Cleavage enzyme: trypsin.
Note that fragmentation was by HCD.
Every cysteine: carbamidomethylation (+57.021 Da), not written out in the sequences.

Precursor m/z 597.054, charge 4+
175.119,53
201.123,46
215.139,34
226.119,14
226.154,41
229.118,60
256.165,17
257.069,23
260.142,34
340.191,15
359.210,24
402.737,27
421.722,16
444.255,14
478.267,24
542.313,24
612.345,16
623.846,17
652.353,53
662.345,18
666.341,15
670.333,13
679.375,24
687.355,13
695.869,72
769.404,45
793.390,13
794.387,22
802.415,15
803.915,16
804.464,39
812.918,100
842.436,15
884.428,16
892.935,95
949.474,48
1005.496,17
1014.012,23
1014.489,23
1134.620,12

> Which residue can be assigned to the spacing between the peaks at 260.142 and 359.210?
The gap equals 99.068 and corresponds to valine (V), which has a residue mass of 99.068.

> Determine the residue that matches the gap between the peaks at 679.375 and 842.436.
The spacing comes out at 163.061. That corresponds to tyrosine (Y), residue mass 163.063.

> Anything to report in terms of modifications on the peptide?
No, none to report.

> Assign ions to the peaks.
175.119 -> y(1), 679.375 -> y(6), 340.191 -> y(6)²⁺, 842.436 -> y(7), 421.722 -> y(7)²⁺, 478.267 -> y(8)²⁺, 542.313 -> y(9)²⁺, 623.846 -> y(10)²⁺, 652.353 -> y(11)²⁺, 695.869 -> y(12)²⁺, 769.404 -> y(13)²⁺, 812.918 -> y(14)²⁺, 892.935 -> y(15)²⁺, 949.474 -> y(16)²⁺, 260.142 -> b(2), 359.210 -> b(3), 662.345 -> y(6)-NH3, 687.355 -> y(12)-NH3²⁺, 803.915 -> y(14)-H2O²⁺, 884.428 -> y(15)-NH3²⁺, 1005.496 -> y(17)-NH3²⁺, 201.123 -> internal-VE-CO, 229.118 -> internal-VE

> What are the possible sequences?
MKVELCSFSGYKIYPGHGRR (99%)

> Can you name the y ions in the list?
y1, y6, y7, y8, y9, y10, y11, y12, y13, y14, y15 and y16.

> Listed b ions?
b2 and b3.